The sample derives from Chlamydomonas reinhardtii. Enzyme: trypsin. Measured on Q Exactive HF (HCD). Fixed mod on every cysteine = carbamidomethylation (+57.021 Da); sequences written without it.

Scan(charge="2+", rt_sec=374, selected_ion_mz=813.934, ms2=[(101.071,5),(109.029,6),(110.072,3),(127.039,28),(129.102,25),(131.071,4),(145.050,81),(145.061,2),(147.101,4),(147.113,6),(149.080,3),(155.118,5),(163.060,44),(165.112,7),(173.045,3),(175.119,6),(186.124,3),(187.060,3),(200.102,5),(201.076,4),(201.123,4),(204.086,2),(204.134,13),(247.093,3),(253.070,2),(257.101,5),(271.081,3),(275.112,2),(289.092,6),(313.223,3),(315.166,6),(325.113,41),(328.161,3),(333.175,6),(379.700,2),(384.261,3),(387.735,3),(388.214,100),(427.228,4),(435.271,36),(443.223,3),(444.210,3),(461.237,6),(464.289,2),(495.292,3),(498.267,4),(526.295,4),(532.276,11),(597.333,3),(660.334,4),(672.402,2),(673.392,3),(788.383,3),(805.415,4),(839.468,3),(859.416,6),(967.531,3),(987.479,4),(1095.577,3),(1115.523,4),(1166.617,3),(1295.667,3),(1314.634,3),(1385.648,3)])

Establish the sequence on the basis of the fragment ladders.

The precursor sits at m/z 813.934 with charge 2+, so the neutral mass is 1625.853 Da.

y series, read from the C-terminus, beginning at water plus a proton (19.018):
y1 147.113: +128.095 = K
y2 204.134: +57.021 = G
y3 333.175: +129.041 = E
y4 461.237: +128.062 = Q
y5 532.276: +71.039 = A
y6 660.334: +128.058 = Q
y7 788.383: +128.049 = Q
y8 859.416: +71.033 = A
y9 987.479: +128.063 = Q
y10 1115.523: +128.044 = Q
y12 1314.634: +199.111 = a gap that could be A + Q
Last y ion to whole peptide (MH+): 312.23 = a gap, not read here

Here is the b series, read from the N-terminus and starting from a proton (1.007):
b 313.223: +312.216 = possibly R + R
b 384.261: +71.038 = A
b 839.468: +455.207 = a gap, not read here
b 967.531: +128.063 = Q
b 1095.577: +128.046 = Q
b 1166.617: +71.040 = A

Joining the ladders at b 384.261 and y 1115.523: 128.08 = Q

That gives [312.216]AQQQAQQAQEGK; these steps do not settle the rest.

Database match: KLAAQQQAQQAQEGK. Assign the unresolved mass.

312.216 = KLA (calculated 312.216)
The peptide's calculated mass is 1625.849 Da.

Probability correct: 0.99
What each peak is:
imm(Q) 101.071
y1-H2O 129.102
y1 147.113
y2-H2O 186.124
y2 204.134
b3 313.223
y3-H2O 315.166
y3 333.175
b4 384.261
y4-H2O 443.223
y4-NH3 444.210
y4 461.237
b5-NH3 495.292
y5 532.276
y6 660.334
y7 788.383
prec-NH3++ 805.415
b8 839.468
y8 859.416
b9 967.531
y9 987.479
b10 1095.577
y10 1115.523
b11 1166.617
y12 1314.634